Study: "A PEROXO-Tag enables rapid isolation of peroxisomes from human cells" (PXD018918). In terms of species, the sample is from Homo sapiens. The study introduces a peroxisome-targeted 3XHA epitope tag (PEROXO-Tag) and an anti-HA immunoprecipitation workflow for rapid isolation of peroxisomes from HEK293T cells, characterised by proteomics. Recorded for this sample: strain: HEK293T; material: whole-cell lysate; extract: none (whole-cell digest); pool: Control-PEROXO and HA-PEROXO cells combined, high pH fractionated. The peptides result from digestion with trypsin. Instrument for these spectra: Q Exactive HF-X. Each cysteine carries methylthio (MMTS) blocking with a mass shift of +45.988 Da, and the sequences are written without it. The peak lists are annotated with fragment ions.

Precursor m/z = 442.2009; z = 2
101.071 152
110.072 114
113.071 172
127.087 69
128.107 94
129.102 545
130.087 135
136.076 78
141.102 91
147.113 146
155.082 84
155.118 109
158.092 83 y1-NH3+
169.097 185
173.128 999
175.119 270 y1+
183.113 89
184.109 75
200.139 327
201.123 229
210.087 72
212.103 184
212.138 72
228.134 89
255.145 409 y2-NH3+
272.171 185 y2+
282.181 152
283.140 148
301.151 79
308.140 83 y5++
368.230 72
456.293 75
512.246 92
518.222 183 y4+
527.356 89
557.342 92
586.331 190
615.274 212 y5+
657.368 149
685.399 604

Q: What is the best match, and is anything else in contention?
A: NGPPPCPR
Match probability: 0.98
Other contenders: none close

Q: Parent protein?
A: Host cell factor 1 (HCFC1, P51610), residues 130 to 137.

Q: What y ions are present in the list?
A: y1, y2, y4 and y5.

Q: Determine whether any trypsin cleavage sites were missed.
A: No missed cleavages.